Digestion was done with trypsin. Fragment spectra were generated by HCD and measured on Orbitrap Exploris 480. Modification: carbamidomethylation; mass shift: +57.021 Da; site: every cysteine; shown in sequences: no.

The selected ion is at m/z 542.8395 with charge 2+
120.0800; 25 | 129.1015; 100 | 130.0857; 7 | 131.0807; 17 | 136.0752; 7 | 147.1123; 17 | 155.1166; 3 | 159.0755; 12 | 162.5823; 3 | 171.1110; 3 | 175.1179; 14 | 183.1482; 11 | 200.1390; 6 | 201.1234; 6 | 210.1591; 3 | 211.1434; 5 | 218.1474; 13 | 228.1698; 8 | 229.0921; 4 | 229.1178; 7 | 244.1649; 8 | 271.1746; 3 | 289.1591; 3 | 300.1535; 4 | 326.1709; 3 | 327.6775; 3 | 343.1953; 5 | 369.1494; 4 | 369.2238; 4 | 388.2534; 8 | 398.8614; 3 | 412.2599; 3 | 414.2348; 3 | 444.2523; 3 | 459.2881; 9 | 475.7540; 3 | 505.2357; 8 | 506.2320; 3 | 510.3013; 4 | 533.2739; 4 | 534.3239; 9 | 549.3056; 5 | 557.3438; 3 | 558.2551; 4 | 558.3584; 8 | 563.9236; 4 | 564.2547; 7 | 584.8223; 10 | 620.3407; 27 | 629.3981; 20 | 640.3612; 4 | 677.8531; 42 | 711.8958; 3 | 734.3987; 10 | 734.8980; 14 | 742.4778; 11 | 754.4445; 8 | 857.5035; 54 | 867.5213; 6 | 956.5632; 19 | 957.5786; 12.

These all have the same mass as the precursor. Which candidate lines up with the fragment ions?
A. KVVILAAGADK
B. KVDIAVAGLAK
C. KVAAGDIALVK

It's B: KVDIAVAGLAK. b and y ions matched in the spectrum: 4 for A, 13 for B and 4 for C.

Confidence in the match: 99%
Peak identities:
mz,ion
147.1123,y1
218.1474,y2
388.2534,y4
459.2881,y5
558.3584,y6
629.3981,y7
742.4778,y8
857.5035,y9
956.5632,y10
228.1698,b2
343.1953,b3
754.4445,b8
867.5213,b9
129.1015,y1-18
130.0857,y1-17
200.1390,y2-18
201.1234,y2-17
271.1746,y6-17(2+)
210.1591,b2-18
211.1434,b2-17
326.1709,b3-17
534.3239,parent-17(2+)
300.1535,int. DIA